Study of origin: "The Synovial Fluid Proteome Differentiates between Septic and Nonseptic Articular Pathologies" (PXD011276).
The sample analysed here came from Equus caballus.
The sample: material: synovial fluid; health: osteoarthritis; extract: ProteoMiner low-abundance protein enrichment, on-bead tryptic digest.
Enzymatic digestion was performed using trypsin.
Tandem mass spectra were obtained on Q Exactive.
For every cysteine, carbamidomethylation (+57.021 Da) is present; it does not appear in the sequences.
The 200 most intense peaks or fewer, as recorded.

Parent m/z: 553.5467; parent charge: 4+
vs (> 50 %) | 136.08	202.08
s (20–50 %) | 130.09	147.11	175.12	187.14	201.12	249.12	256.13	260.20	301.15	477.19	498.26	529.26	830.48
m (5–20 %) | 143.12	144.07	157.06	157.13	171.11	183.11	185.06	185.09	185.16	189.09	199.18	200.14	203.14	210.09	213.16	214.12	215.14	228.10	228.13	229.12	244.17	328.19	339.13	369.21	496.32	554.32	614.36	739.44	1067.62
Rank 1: SNVLDIQGSTEGSAIKDHVLK (90%)
Mods: none
Monoisotopic mass: 2210.1543 Da
Bond coverage: 8 of 20
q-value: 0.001
From protein: Protein disulfide-isomerase (PDIA4, F6WGL8)
Neutral mass: 2210.158 Da
Peak assignments:
130.09  y1-NH3
147.11  y1
185.06  b2-NH3
202.08  b2
260.20  y2
301.15  b3
328.19  VLD internal
496.32  y4
529.26  b5
739.44  y6
1067.62  y10